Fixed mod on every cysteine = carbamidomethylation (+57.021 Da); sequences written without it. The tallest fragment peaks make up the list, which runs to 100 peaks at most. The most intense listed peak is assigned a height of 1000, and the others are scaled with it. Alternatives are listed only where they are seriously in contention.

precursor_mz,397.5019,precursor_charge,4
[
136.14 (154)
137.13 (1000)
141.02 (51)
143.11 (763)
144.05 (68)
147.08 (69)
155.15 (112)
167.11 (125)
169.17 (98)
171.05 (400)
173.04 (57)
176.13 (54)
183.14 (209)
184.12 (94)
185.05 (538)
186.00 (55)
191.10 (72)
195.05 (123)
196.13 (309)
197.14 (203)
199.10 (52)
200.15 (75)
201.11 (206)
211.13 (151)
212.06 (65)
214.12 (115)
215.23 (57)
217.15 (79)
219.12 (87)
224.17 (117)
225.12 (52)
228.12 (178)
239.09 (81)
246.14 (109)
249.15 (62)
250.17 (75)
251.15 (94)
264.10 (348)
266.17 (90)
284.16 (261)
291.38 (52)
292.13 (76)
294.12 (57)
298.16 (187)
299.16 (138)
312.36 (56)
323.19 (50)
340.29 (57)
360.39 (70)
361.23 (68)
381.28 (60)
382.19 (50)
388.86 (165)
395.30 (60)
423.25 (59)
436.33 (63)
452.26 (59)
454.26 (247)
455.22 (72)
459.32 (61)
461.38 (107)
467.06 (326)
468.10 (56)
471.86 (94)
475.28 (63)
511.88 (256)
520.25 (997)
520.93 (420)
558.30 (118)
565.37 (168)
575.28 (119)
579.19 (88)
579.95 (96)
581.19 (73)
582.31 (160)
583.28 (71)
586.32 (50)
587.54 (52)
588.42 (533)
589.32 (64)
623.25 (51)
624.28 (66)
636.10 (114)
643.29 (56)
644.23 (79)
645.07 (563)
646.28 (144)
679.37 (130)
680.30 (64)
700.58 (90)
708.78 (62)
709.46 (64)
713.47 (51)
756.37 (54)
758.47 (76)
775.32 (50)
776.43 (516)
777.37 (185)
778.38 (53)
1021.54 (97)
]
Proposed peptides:
  AVQLK[Label:13C(6)15N(2)]PR[Label:13C(6)15N(4)]PPQGLVR[Label:13C(6)15N(4)] (99%)
Modifications: a heavy SILAC label on K5, a heavy SILAC label on R7 and a heavy SILAC label on R14
Elemental formula: C52[13C]18H123N13[15N]10O17
Calculated mass: 1585.9775 Da
Stretches of unproven order: none
Identified fragments: y9++ 520.25, a2 143.11, y11++ 645.07, y1 185.05, y10++ 588.42, y7 776.43, b2 171.05, y2 284.16, y4 454.26, y7 iso1 777.37, y7++ 388.86, y5 582.31, y6 679.37, y1-H2O 167.11, b10-H2O++ 558.30, y8++ 471.86, y2-H2O 266.17, y13++ 758.47, y4 iso1 455.22, y5 iso1 583.28, y6 iso1 680.30, y3++ 199.10, b6++ 323.19

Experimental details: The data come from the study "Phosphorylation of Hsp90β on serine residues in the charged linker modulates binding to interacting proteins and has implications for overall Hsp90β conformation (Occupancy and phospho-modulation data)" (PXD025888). Organism: Homo sapiens. MS/MS acquired on Orbitrap Fusion. Fragment tolerance: 0.5 m/z.